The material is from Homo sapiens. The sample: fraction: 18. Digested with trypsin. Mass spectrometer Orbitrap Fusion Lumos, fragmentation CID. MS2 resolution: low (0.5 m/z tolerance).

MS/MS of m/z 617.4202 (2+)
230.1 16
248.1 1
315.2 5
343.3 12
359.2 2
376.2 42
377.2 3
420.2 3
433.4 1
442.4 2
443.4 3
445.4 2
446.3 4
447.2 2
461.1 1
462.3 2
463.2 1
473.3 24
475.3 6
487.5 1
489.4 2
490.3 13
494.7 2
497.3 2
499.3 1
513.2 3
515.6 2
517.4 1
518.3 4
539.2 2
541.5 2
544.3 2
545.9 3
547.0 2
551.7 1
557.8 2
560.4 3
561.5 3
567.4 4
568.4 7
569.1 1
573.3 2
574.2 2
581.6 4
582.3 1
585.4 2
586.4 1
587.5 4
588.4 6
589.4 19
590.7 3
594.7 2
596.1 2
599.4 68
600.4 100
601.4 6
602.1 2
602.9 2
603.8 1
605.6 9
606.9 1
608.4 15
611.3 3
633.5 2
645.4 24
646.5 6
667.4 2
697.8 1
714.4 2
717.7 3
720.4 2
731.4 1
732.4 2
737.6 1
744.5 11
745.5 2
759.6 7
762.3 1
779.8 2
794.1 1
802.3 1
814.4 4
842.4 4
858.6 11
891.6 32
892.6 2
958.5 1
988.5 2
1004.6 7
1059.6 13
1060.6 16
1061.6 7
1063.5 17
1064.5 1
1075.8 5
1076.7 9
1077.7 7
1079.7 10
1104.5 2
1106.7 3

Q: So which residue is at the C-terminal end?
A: Residue: lysine (K).

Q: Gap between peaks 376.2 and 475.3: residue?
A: The match is valine (V): gap 99.1, residue mass 99.1.

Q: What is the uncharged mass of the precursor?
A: Multiplying (m/z − 1.00728) by 2 gives a neutral mass of 1232.826 Da.

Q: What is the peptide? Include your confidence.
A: (+229.16)-IFVGLVK(+229.16) (0.99)

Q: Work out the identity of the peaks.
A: 315.2: a1, 343.3: b1, 376.2: y1, 377.2: y1 isotope, 446.3: y6^2, 462.3: a2, 473.3: b2-NH3, 475.3: y2, 490.3: b2, 561.5: a3, 588.4: y3, 589.4: b3, 608.4: precursor-H2O^2, 645.4: y4, 744.5: y5, 745.5: y5 isotope, 759.6: b5, 858.6: b6, 891.6: y6, 892.6: y6 isotope

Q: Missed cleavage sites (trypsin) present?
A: None.

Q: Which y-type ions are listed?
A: y1, y2, y3, y4, y5 and y6.

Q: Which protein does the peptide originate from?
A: Cytoplasmic dynein 2 heavy chain 1 (DYNC2H1, Q8NCM8), residues 1727 to 1733.